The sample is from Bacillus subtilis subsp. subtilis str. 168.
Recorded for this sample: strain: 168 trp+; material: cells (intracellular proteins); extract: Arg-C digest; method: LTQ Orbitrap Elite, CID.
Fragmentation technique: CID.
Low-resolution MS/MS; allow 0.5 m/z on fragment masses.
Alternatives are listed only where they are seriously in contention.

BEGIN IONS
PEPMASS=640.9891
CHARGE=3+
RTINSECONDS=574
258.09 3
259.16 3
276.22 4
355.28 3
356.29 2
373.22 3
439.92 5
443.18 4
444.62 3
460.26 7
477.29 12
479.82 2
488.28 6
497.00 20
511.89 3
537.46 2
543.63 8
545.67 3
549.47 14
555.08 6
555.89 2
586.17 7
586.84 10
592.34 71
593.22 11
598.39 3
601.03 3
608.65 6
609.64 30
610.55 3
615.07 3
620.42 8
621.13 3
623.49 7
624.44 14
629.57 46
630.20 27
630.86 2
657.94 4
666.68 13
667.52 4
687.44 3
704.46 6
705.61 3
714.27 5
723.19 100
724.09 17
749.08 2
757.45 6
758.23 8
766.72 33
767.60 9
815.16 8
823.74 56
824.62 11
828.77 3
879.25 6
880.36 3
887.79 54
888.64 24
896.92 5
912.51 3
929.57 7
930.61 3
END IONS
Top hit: KHSKPTQANPQGGISNQE
Probability correct: 0.99
Next best: none
Modifications: none
Chemical formula: C79H129N27O29
Error: +0.3 ppm
Share of listed intensity explained: 60%
Backbone bonds with an ion: 8 of 17
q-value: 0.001
Source protein: Large ribosomal subunit protein uL24 (rplX, P0CI78)
Order not fixed by the main ion series: H2-N9, P10-Q11
Annotation:
- 723.19: b14++
- 592.34: b17+++
- 823.74: b16++
- 887.79: b17++
- 766.72: b15++
- 609.64: b11++
- 630.20: y6-NH3
- 497.00: b9++
- 549.47: b16+++
- 666.68: b13++
- 477.29: y4
- 929.57: y9
- 704.46: y7
- 896.92: y17++
- 276.22: y2
- 930.61: y9 isotope
- 258.09: y2-H2O
- 705.61: y7 isotope